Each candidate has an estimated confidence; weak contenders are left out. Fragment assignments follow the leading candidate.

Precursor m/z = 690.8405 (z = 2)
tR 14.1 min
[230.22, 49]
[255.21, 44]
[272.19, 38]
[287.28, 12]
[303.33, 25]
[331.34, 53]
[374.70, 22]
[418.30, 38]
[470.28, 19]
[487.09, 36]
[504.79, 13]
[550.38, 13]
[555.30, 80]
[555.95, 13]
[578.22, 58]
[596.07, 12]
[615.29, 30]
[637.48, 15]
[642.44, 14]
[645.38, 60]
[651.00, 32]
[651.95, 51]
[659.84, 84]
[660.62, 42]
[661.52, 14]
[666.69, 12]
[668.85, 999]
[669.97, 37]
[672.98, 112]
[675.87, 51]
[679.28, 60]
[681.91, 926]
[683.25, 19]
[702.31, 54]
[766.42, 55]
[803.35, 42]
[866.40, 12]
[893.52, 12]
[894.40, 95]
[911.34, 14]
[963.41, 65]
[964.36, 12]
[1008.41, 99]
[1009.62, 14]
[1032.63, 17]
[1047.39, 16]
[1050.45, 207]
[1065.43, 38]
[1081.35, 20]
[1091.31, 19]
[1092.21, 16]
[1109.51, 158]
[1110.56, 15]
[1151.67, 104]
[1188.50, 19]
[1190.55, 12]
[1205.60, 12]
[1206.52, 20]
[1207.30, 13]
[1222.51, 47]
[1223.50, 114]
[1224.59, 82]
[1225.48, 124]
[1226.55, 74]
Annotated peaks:
- y2, 272.19
- y5, 615.29
- y6, 702.31
- y7, 803.35
- y8, 963.41
- y9, 1050.45
- b1, 331.34
- b2, 418.30
- b3, 578.22
- b4, 679.28
- b5, 766.42
- b6, 894.40
- b7, 1008.41
- b8, 1109.51
- b9, 1206.52
- y2-17, 255.21
- a1, 303.33
- precursor-18^2+, 681.91
- y8 isotope, 964.36
- b8 isotope, 1110.56
Peptide matches: {"(tmt)-TSC(cam)TSQNTPR": "secure, 99%"}
Modified residues: a TMT 6/10/11-plex tag on the N-terminus and carbamidomethylation on C3 | Molecular formula: C51[13C]4H94N17[15N]O21S | Explained intensity: 45% | Protein: TRIO and F-actin-binding protein (Triobp, Q99KW3) | Neutral mass: 1379.666 Da | Stretches of unproven order: none

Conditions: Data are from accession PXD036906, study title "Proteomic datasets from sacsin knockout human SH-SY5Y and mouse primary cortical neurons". The sample derives from Mus musculus. The proteins had been digested by trypsin. Fragmentation = CID. Fragment m/z values are accurate only to about 0.5.